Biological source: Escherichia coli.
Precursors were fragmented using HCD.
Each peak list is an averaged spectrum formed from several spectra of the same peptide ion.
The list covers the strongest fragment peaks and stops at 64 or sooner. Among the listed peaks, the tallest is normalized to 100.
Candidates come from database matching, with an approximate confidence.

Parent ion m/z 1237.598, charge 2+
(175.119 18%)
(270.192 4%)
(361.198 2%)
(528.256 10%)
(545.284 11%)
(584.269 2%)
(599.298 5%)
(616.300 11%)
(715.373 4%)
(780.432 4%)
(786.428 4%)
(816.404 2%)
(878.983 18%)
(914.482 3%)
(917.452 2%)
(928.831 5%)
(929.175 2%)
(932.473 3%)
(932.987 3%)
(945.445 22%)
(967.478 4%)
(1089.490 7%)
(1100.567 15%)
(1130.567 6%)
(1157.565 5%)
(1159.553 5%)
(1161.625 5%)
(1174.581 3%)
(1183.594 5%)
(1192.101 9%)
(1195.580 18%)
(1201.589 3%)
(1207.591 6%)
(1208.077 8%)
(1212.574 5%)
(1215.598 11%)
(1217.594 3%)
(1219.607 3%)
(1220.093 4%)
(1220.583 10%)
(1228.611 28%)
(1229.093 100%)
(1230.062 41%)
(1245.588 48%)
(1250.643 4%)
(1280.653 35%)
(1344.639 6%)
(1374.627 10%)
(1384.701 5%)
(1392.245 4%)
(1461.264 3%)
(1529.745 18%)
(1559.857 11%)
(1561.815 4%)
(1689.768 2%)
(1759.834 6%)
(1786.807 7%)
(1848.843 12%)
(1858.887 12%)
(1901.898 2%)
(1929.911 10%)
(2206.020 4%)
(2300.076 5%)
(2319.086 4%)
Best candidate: RLGC[Carbamidomethyl]EVTEGKDEWQAVAPSWR (99%)
Explained intensity: 56%; Backbone bonds with an ion: 14 of 20; Protein's organism: Escherichia coli; Stretches of unproven order: G3-T7, G9-K10, P18-S19
Matched peaks:
(175.119 18%) "y1"
(270.192 4%) "b2"
(361.198 2%) "y2"
(528.256 10%) "y4-NH3"
(545.284 11%) "y4"
(584.269 2%) "n/a"
(599.298 5%) "y5-NH3"
(616.300 11%) "n/a"
(715.373 4%) "n/a"
(780.432 4%) "n/a"
(786.428 4%) "y7"
(816.404 2%) "b7"
(878.983 18%) "n/a"
(914.482 3%) "y8"
(917.452 2%) "a8"
(928.831 5%) "n/a"
(929.175 2%) "n/a"
(932.473 3%) "n/a"
(932.987 3%) "n/a"
(945.445 22%) "b8"
(967.478 4%) "n/a"
(1089.490 7%) "n/a"
(1100.567 15%) "y9"
(1130.567 6%) "b10"
(1157.565 5%) "n/a"
(1159.553 5%) "y20 2+"
(1161.625 5%) "n/a"
(1174.581 3%) "n/a"
(1183.594 5%) "n/a"
(1192.101 9%) "n/a"
(1195.580 18%) "n/a"
(1201.589 3%) "n/a"
(1207.591 6%) "n/a"
(1208.077 8%) "n/a"
(1212.574 5%) "y10-NH3"
(1215.598 11%) "n/a"
(1217.594 3%) "a11"
(1219.607 3%) "n/a"
(1220.093 4%) "n/a"
(1220.583 10%) "n/a"
(1228.611 28%) "parent-H2O 2+"
(1229.093 100%) "parent-NH3 2+"
(1230.062 41%) "n/a"
(1245.588 48%) "b11"
(1250.643 4%) "n/a"
(1280.653 35%) "n/a"
(1344.639 6%) "y11"
(1374.627 10%) "b12"
(1384.701 5%) "n/a"
(1392.245 4%) "n/a"
(1461.264 3%) "n/a"
(1529.745 18%) "y13"
(1559.857 11%) "n/a"
(1561.815 4%) "n/a"
(1689.768 2%) "n/a"
(1759.834 6%) "b15"
(1786.807 7%) "n/a"
(1848.843 12%) "n/a"
(1858.887 12%) "b16"
(1901.898 2%) "a17"
(1929.911 10%) "b17"
(2206.020 4%) "n/a"
(2300.076 5%) "b20"
(2319.086 4%) "n/a"